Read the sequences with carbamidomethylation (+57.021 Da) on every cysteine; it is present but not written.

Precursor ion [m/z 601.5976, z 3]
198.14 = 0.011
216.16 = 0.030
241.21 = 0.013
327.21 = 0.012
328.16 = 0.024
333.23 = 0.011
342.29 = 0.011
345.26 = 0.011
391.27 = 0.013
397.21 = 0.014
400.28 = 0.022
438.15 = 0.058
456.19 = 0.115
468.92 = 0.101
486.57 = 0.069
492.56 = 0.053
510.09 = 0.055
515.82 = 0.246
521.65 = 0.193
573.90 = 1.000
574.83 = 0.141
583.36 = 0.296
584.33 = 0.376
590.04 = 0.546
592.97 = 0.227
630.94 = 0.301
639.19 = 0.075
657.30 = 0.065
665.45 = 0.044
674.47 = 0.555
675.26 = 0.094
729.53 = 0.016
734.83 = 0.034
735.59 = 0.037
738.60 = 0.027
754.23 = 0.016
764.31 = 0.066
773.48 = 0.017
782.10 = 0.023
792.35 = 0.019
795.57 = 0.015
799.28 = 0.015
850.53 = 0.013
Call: [-17.0265]-QESQSNPLHYM[+15.9949]DQAR, 0.99
Chemical formula: C74H111N23O28S; Calculated monoisotopic mass: 1801.7690 Da; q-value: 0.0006; Precursor neutral mass: 1801.771 Da; Residues the ladder does not order: Q1-E2, P7-L8, M11-R15
Labelled peaks: y6++ 400.28, y7++ 468.92, y9++ 573.90, y10++ 630.94, y11++ 674.47, y12++ 738.60, y13++ 782.10, y13+++ 521.65, b3 328.16, b4 456.19, b6 657.30, b10++ 584.33, y11-H2O++ 665.45, b4-H2O 438.15, b6-H2O 639.19

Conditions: Sample species: Arabidopsis thaliana. Enzyme used for proteolysis: trypsin. Run on LTQ Orbitrap Velos. MS2 resolution: low (0.5 m/z tolerance).